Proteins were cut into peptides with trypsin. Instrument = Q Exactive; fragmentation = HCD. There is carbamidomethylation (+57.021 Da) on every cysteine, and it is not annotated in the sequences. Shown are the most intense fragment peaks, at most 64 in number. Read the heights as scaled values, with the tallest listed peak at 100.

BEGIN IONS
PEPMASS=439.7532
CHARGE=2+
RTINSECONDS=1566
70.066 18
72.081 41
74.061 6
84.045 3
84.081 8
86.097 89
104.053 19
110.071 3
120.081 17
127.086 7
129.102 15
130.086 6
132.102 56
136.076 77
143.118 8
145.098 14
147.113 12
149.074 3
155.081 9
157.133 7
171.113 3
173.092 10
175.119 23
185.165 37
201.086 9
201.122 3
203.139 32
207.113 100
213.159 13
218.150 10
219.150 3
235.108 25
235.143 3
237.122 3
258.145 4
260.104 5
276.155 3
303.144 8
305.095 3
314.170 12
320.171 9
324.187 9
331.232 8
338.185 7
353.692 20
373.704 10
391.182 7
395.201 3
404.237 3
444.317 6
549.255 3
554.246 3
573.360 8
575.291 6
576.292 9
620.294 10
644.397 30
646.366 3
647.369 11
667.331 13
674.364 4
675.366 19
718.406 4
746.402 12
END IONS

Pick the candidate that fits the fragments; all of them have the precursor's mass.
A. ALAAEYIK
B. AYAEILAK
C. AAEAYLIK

B - AYAEILAK.

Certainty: 99%
Peak assignments:
y1: 147.113
y2: 218.150
y3: 331.232
y4: 444.317
y5: 573.360
y6: 644.397
y7 2+: 404.237
b2: 235.108
y1-H2O: 129.102
y1-NH3: 130.086
y2-NH3: 201.122
a2: 207.113
int AEI: 314.170
immonium E-H2O: 84.045
immonium K-NH3: 84.081
immonium L/I: 86.097
immonium Y: 136.076